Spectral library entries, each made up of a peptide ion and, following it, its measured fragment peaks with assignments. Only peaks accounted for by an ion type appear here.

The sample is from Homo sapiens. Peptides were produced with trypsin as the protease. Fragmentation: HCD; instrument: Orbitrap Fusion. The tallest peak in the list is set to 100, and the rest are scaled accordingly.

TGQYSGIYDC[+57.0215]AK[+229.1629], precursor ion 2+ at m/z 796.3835
136.075	30	immonium Y
141.066	3	b2-H2O
143.118	5	int(GI-CO)
158.092	3	int(GQ-CO)
159.076	32	b2
171.112	2	int(GI)
186.087	18	int(GQ)
223.107	4	int(YS-CO)
230.170	41	cleaved tag
233.092	5	int(YS-H2O)
240.131	2	int(SGI-H2O)
251.103	9	int(YS)
258.145	6	int(SGI)
259.140	7	a3
264.134	4	int(QY-CO)
269.124	7	b3-H2O
279.098	3	int(YD)
287.134	53	b3
290.114	10	int(YSG-H2O)
292.129	4	int(QY)
308.122	6	int(YSG)
376.275	48	y1
421.207	3	int(YSGI)
422.203	5	a4
447.311	31	y2
450.199	4	b4
576.239	5	b6-H2O
607.342	73	y3
704.358	3	y4-H2O
722.369	55	y4
885.431	100	y5
998.522	16	y6
1055.538	35	y7
1124.559	3	y8-H2O
1142.563	34	y8
1305.625	13	y9
Chance of being right: 99%

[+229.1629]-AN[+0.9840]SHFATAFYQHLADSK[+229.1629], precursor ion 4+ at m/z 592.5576
120.080	100	immonium F
136.075	42	immonium Y
145.097	5	int(AT-CO)
155.082	4	int(AT-H2O)
173.091	7	int(AT)
191.118	7	int(FA-CO)
197.103	3	int(SH-CO)
219.112	6	int(FA)
223.154	9	y2-H2O^2+
225.098	6	int(SH)
226.118	11	int(ATA-H2O)
230.169	41	cleaved tag
244.129	4	int(ATA)
251.150	8	int(HL)
266.123	3	int(QH)
273.212	3	a1
283.143	7	int(FY-CO)
292.127	5	int(YQ)
301.206	7	b1
311.140	3	int(FY)
311.659	10	b4-H2O^2+
320.161	13	int(FAT)
320.665	51	b4^2+
376.274	23	y1
391.195	3	int(FATA)
394.199	24	b5^2+
416.233	43	b2
429.190	4	int(YQH)
429.718	23	b6^2+
437.214	3	int(HLAD)
450.259	6	y6^2+
463.306	57	y2
471.236	47	b7-H2O^2+
475.265	3	a3
480.242	23	b7^2+
485.254	10	b3-H2O
503.265	71	b3
505.280	3	y7-H2O^2+
506.755	37	b8-H2O^2+
515.760	30	b8^2+
578.332	30	y3
580.288	3	b9-H2O^2+
589.291	13	b9^2+
612.328	10	a4
631.362	3	y4-H2O
640.322	42	b4
649.370	75	y4
670.820	3	b10^2+
762.455	36	y5
787.395	6	b5
899.513	18	y6
1010.547	3	y7-NH3
1027.576	4	y7
1030.515	4	b8
1177.588	3	b9
1190.633	3	y8
Chance of being right: 99%

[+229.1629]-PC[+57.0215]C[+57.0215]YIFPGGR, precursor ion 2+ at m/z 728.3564
120.080	27	immonium F
133.042	9	immonium C(cam)
136.075	22	immonium Y
158.092	14	y1-NH3
175.118	41	y1
212.101	8	int(PGG)
230.169	100	cleaved tag
272.134	5	y3-NH3
369.186	27	y4-NH3
386.213	25	y4
459.258	4	a2
487.250	6	b2
516.250	6	y5-NH3
533.282	14	y5
619.284	6	a3
646.364	6	y6
647.277	20	b3
719.335	4	parent-H2O^2+
782.347	14	a4
809.424	7	y7
810.341	37	b4
923.431	30	b5
969.454	8	y8
1042.497	11	a6
1070.495	18	b6
1129.477	6	y9
1224.554	3	b8
Chance of being right: 99%

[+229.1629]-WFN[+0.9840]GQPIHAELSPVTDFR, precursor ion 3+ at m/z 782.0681
120.080	10	immonium F
158.091	5	y1-NH3
169.133	6	int(PV-CO)
175.118	16	y1
181.108	10	int(HA-CO)
185.091	2	int(SP)
186.087	6	int(GQ)
197.127	5	int(PV)
209.103	22	int(HA)
230.169	29	cleaved tag
263.103	2	int(FN[+0.9840])
284.161	2	int(SPV)
298.177	3	int(LSP)
305.159	8	y2-NH3
320.134	9	int(HAE-H2O)
322.186	100	y2
338.146	8	int(HAE)
348.202	3	int(PIH)
367.692	4	y6^2+
388.254	5	a1
413.201	6	int(PVTD)
416.249	16	b1
420.186	3	y3-NH3
437.213	3	y3
451.229	4	int(IHAE)
520.250	3	y4-H2O
521.234	3	y4-NH3
538.256	5	y4
563.317	12	b2
605.812	15	b8^2+
636.318	3	y11^2+
641.328	6	b9^2+
641.832	7	b9^2+ M+1
678.344	34	b3
705.851	9	b10^2+
717.351	4	b4-H2O
734.380	22	y6
735.369	30	b4
796.902	3	b12-H2O^2+
797.407	3	b12-H2O^2+ M+1
803.407	2	y7-H2O
804.394	3	y7-NH3
821.412	20	y7
835.429	25	a5
863.423	96	b5
916.482	2	y8-H2O
934.498	18	y8
960.477	12	b6
1045.561	16	a7
1056.527	2	b7-NH3
1063.540	23	y9
1073.559	32	b7
1134.575	38	y10
1254.614	3	y11-NH3
1271.633	22	y11
1384.722	3	y12
1481.759	5	y13
Chance of being right: 99%

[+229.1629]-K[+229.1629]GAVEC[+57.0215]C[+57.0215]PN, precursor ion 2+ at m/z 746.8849
133.043	19	immonium C(cam)
133.061	13	y1
213.088	17	y2-NH3
230.113	100	y2
230.170	19	cleaved tag
258.091	3	int(C[+57.0215]P)
321.067	5	int(C[+57.0215]C[+57.0215])
372.133	4	y3-H2O
373.118	6	y3-NH3
390.142	9	y3
407.780	15	b4^2+
472.302	35	b5^2+
552.317	32	b6^2+
559.435	3	a1
587.430	12	b1
632.332	17	b7^2+
644.449	8	b2
687.490	9	a3
715.485	21	b3
738.373	12	parent-NH3^2+
814.553	19	b4
915.604	9	a5
943.593	26	b5
1075.632	18	a6
1103.628	13	b6
1235.662	25	a7
1263.647	6	b7
Chance of being right: 99%

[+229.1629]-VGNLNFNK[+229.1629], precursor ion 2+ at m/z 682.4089
120.081	3	immonium F
230.170	100	cleaved tag
301.243	19	a1
329.237	17	b1
376.275	16	y1
386.258	9	b2
472.302	7	a3
490.320	14	y2
500.301	22	b3
585.390	9	a4
613.388	8	b4
620.366	2	y3-NH3
637.386	11	y3
673.399	1	parent-H2O^2+
673.895	11	parent-NH3^2+
699.433	4	a5
727.429	16	b5
734.417	2	y4-NH3
751.430	14	y4
846.502	6	a6
864.519	5	y5
874.508	7	b6
961.531	2	y6-NH3
978.563	4	y6
988.534	6	b7
1018.567	5	y7-NH3
1035.576	19	y7
Chance of being right: 99%